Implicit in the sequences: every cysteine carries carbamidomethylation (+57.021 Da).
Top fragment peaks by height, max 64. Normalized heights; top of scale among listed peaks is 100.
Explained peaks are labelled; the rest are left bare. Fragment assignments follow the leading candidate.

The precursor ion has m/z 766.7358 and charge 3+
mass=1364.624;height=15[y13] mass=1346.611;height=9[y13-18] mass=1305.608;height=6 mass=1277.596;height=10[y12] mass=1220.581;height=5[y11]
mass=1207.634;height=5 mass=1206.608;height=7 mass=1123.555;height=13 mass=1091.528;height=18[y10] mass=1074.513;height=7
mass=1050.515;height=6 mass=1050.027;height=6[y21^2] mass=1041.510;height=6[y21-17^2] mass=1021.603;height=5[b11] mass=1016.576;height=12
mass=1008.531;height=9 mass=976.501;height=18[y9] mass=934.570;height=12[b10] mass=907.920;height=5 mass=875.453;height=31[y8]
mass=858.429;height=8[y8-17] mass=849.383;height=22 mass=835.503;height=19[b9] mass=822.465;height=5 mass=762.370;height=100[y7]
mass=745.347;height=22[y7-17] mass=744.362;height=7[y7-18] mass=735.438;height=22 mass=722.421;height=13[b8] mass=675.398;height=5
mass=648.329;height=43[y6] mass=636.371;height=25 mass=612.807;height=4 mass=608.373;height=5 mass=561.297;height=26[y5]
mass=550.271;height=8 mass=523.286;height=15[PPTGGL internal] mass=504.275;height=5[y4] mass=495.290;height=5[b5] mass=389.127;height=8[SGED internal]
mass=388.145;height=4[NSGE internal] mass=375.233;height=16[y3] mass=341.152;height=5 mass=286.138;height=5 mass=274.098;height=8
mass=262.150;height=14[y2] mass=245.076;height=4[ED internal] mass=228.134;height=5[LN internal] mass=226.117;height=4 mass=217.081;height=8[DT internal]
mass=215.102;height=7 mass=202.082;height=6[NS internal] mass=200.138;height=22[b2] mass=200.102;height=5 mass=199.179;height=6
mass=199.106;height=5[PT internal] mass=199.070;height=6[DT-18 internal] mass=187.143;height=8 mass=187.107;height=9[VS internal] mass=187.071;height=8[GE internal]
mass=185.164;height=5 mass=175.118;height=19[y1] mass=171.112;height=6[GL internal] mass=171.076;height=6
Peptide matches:
1) AKPPTGGLIVSGEDTLNSGEISR (99%)
Chemical formula: C97H164N28O36
Share of listed intensity explained: 71%
Cleavages seen: 17 of 22
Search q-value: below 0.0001
Protein match: NAD(P)-binding domain-containing protein (PHATRDRAFT_10747, B7FUD8)
Residues: 185-207
Precursor neutral mass: 2297.186 Da
Residues the ladder does not order: A1-K2, P3-T5, G6-L8

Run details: The biological material was derived from Phaeodactylum tricornutum. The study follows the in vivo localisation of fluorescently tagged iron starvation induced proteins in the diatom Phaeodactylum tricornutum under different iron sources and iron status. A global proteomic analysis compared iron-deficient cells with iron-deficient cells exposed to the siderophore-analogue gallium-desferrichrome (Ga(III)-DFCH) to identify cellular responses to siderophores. Recorded for this sample: material: cells. The peptides result from digestion with trypsin. Instrument of acquisition: Q Exactive Plus.